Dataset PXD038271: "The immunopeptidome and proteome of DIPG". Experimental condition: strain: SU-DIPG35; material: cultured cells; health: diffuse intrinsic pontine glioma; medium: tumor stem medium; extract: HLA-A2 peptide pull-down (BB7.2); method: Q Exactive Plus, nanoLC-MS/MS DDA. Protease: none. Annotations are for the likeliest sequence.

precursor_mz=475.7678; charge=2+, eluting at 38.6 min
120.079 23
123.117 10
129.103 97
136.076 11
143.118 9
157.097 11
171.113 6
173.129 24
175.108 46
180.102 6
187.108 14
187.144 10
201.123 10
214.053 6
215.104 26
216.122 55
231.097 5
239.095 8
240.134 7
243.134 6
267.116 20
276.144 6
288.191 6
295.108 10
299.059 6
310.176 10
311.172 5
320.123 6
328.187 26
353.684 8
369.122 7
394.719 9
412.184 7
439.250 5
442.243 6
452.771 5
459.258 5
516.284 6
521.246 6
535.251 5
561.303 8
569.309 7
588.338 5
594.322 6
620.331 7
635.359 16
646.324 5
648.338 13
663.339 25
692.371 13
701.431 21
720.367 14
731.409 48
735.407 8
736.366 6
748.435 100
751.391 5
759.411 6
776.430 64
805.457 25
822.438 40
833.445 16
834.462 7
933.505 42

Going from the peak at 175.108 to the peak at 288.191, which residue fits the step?
The gap amounts to 113.083; the matching residue is leucine or isoleucine (L/I) at residue mass 113.084.

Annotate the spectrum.
120.079 -> immonium F; 157.097 -> y2-H2O+; 175.108 -> y2+; 288.191 -> y3+; 320.123 -> int(DGF); 459.258 -> b4+; 516.284 -> b5+; 646.324 -> b6-NH3+; 663.339 -> b6+; 735.407 -> y7+; 748.435 -> a7+; 759.411 -> b7-NH3+; 776.430 -> b7+; 805.457 -> a8+; 822.438 -> y8+; 833.445 -> b8+

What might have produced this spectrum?
KSKDGFLGV
Certainty: very high, 99%
Close rivals: -